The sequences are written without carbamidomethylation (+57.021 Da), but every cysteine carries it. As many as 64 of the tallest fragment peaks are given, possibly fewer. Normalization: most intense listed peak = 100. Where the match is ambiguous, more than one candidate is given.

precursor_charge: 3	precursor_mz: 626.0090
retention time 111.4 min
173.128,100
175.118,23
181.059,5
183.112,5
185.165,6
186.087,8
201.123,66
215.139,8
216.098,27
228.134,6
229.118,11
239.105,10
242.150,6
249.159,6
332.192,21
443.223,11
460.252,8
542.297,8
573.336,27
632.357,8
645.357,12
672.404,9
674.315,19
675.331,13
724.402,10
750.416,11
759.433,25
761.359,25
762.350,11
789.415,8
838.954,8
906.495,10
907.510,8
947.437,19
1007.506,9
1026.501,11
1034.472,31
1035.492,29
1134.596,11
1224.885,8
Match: SLVEGQKVEFSVIQGQK
How sure: 99%
Molecular formula: C83H138N22O27 | Calculated mass: 1875.0102 Da | Intensity explained: 50% | Bonds covered: 9 of 16 | From protein: Probable cold-shock protein (PA1159, Q9I4H8) | Protein positions: 43-59 | Precursor neutral mass: 1875.005 Da | Order not fixed by the main ion series: S1-L2, V3-E4, G5-K7, V8-E9, G15-K17
Fragment annotation:
173.128,100 a(2)
175.118,23 unknown
181.059,5 unknown
183.112,5 b(2)-H2O
185.165,6 unknown
186.087,8 int(GQ)
201.123,66 b(2)
215.139,8 unknown
216.098,27 unknown
228.134,6 unknown
229.118,11 int(VE)
239.105,10 unknown
242.150,6 int(IQ)
249.159,6 unknown
332.192,21 y(3)
443.223,11 y(4)-NH3
460.252,8 y(4)
542.297,8 unknown
573.336,27 y(5)
632.357,8 unknown
645.357,12 unknown
672.404,9 y(6)
674.315,19 unknown
675.331,13 unknown
724.402,10 y(13)²⁺
750.416,11 unknown
759.433,25 y(7)
761.359,25 unknown
762.350,11 unknown
789.415,8 unknown
838.954,8 unknown
906.495,10 y(8)
907.510,8 unknown
947.437,19 unknown
1007.506,9 unknown
1026.501,11 unknown
1034.472,31 unknown
1035.492,29 unknown
1134.596,11 y(10)
1224.885,8 unknown

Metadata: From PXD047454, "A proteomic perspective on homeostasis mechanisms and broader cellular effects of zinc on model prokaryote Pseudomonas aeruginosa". The sample was prepared from Pseudomonas aeruginosa PAO1. Sample conditions: material: cells; medium: M9 minimal medium; time: 16 h (mid-log phase). Proteins were digested with trypsin. The measurements were made on Q Exactive.